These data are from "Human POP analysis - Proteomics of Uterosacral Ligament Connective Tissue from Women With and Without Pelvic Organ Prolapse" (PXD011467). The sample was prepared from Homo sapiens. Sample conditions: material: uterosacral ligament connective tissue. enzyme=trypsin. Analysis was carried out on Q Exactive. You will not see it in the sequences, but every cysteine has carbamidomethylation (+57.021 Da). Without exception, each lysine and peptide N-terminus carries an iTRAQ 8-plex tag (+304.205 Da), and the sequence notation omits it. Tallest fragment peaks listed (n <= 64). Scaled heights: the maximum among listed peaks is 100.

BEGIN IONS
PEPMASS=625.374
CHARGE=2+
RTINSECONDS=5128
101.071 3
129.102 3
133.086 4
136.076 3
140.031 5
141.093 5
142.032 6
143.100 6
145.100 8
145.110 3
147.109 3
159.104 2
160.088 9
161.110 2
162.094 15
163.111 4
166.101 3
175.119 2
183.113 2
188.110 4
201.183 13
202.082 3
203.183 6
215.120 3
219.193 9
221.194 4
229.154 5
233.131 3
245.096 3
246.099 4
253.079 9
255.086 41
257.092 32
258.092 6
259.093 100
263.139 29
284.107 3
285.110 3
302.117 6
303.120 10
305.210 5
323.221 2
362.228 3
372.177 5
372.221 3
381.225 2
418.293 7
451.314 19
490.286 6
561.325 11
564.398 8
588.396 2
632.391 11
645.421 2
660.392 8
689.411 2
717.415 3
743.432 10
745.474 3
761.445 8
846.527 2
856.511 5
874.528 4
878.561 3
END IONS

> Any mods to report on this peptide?
No, there is none to report.

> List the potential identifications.
GQAVTLLPF, 99%

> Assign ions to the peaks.
y2+ 263.14; b3+ 561.33; b5-H2O+ 743.43; b5+ 761.45; b4+ 660.39; b2+ 490.29; whole tag 305.21; b6-H2O+ 856.51; b6+ 874.53; imm. Q 101.07; b1+ 362.23; y6+ 689.41; a6+ 846.53

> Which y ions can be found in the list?
y2 and y6.

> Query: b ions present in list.
b1, b2, b3, b4, b5 and b6.

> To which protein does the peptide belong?
DNA-dependent protein kinase catalytic subunit (PRKDC, P78527), residues 1690 to 1698.